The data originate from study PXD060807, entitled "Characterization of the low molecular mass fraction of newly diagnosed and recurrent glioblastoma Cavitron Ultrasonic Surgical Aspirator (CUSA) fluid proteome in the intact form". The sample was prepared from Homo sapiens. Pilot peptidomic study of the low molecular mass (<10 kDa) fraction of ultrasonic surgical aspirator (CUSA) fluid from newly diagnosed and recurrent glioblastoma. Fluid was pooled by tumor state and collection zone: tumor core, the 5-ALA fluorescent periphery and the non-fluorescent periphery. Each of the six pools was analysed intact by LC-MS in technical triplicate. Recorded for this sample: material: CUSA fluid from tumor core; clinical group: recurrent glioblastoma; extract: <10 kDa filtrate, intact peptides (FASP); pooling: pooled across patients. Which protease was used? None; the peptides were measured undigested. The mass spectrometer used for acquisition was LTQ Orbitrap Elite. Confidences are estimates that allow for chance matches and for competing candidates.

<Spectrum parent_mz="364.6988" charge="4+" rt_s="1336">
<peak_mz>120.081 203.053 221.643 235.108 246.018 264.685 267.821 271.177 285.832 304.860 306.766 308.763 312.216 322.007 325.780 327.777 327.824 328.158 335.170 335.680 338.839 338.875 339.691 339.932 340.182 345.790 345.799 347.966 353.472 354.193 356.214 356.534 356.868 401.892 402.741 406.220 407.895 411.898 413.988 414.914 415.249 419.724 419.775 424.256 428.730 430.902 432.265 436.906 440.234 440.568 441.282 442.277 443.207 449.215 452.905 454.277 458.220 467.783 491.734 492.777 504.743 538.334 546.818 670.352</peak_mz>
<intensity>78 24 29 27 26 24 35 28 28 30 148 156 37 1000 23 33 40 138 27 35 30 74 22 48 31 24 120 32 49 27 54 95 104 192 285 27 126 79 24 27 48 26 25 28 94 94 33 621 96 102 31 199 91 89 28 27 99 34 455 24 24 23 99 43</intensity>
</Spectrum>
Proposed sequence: FSETGAGKHVPRAV
Match probability: 0.99
Chemical formula: C64H102N20O19
Cleavages seen: 7 of 13
Observed mass: 1454.766 Da
Identified fragments: [(442.277, "y(4)"), (221.643, "y(4)^2+"), (271.177, "y(5)^2+"), (432.265, "y(8)^2+"), (467.783, "y(9)^2+"), (546.818, "y(11)^2+"), (407.895, "y(12)^3+"), (436.906, "y(13)^3+"), (235.108, "b(2)"), (458.220, "b(9)^2+"), (338.839, "b(10)^3+"), (449.215, "b(9)-H2O^2+"), (120.081, "imm. F")]